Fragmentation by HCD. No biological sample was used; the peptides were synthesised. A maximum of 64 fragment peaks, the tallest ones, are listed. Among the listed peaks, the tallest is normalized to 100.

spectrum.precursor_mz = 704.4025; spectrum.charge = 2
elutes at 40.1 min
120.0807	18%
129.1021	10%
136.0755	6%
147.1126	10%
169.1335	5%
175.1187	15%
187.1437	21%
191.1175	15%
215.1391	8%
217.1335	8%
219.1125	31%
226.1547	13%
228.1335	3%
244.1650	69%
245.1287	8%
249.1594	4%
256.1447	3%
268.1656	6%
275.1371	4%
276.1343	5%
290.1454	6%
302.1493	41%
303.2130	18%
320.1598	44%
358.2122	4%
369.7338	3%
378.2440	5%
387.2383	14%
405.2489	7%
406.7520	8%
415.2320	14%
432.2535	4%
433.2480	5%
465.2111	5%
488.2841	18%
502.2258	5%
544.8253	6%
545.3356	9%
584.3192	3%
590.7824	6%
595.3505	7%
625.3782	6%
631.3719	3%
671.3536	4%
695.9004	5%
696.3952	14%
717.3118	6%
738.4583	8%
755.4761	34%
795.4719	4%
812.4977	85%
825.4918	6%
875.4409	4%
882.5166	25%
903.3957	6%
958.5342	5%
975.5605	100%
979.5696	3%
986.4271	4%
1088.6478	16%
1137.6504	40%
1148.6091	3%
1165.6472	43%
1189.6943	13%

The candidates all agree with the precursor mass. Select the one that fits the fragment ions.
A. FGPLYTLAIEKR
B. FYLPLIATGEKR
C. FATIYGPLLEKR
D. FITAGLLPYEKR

Candidate C. Counting the matched b and y ions gives 6 for A, 3 for B, 17 for C and 6 for D.

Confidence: 0.99
Annotated peaks: y1+ = 175.1187; y2+ = 303.2130; y3+ = 432.2535; y4+ = 545.3356; y6+ = 755.4761; y6++ = 378.2440; y7+ = 812.4977; y7++ = 406.7520; y8+ = 975.5605; y8++ = 488.2841; y9+ = 1088.6478; y9++ = 544.8253; y10+ = 1189.6943; y10++ = 595.3505; b2+ = 219.1125; b3+ = 320.1598; b4+ = 433.2480; y7-NH3+ = 795.4719; b3-H2O+ = 302.1493; b4-H2O+ = 415.2320; b9-H2O+ = 958.5342; a2+ = 191.1175; a4+ = 405.2489; internal TI-CO = 187.1437; internal TI = 215.1391; internal GPL = 268.1656; F immonium = 120.0807; Y immonium = 136.0755
Apparently also in the isolation window: RLQNLLSGPWPK, 2+, precursor 704.90. Ions: y1+ = 147.1126; y2+ = 244.1650; y5+ = 584.3192; b5+ = 625.3782; y6+ = 671.3536; b6+ = 738.4583; b7+ = 825.4918; b8+ = 882.5166; b9+ = 979.5696; b10+ = 1165.6472